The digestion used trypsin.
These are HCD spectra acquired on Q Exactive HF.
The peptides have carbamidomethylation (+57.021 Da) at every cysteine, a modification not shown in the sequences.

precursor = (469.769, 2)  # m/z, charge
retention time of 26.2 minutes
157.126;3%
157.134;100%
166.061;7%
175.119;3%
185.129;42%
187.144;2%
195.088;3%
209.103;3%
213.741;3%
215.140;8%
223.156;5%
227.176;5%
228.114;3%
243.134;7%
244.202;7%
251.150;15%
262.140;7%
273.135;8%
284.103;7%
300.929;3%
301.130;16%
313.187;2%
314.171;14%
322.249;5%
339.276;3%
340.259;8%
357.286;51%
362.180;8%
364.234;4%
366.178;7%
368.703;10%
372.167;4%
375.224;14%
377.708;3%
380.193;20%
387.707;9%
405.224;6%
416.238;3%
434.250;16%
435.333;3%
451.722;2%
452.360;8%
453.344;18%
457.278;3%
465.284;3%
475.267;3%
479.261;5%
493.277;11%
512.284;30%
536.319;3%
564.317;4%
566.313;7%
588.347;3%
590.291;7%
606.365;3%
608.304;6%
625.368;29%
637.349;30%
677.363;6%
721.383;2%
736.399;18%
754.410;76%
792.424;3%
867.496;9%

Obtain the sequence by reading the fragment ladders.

The neutral mass calculated from the precursor m/z 469.769 and charge 2+ is 937.523 Da.

Reading from the C-terminal end, the y series starts at water plus a proton (19.018):
y2 262.140: +243.122 = a gap that fits D + K, or R + S (order open)
y3 375.224: +113.084 = L/I
y4 512.284: +137.060 = H
y5 625.368: +113.084 = L/I
y6 754.410: +129.042 = E
y7 867.496: +113.086 = L/I
Step from the last y ion to MH+: 71.03 = A

Series: b; read from: N-terminus; start: a proton (1.007):
b2 185.129: +184.122 = a gap that fits A + L/I (order open)
b3 314.171: +129.042 = E
b5 564.317: +250.146 = a gap that fits H + L/I (order open)
b7 792.424: +228.107 = a gap that fits D + L/I, or E + V, or M + P (order open)
From: last b ion; to: whole peptide (MH+ - H2O); difference: 128.10 = K

Joining the ladders at b 792.424 and y 262.140: 115.03 = D

Match = ALEIHLDK, mass (calc.) = 937.523 Da. The steps do not tell L from I, so the letters chosen there are not shown by the ladders.

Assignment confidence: high
Labelled peaks: 157.134: a2, 754.410: y6, 185.129: b2, 512.284: y4, 625.368: y5, 380.193: internal-EIH, 736.399: y6-18, 434.250: y7(2+), 251.150: internal-IH, 314.171: b3, 375.224: y3, 493.277: internal-LEIH, 368.703: y6-18(2+), 867.496: y7, 387.707: b7-18(2+), 215.140: internal-LE-28, 362.180: internal-EIH-18, 366.178: internal-HLD, 262.140: y2, 243.134: internal-LE, 223.156: internal-IH-28, 479.261: internal-IHLD, 364.234: internal-IHL, 564.317: b5, 377.708: y6(2+), 792.424: b7, 536.319: a5, 313.187: y5(2+)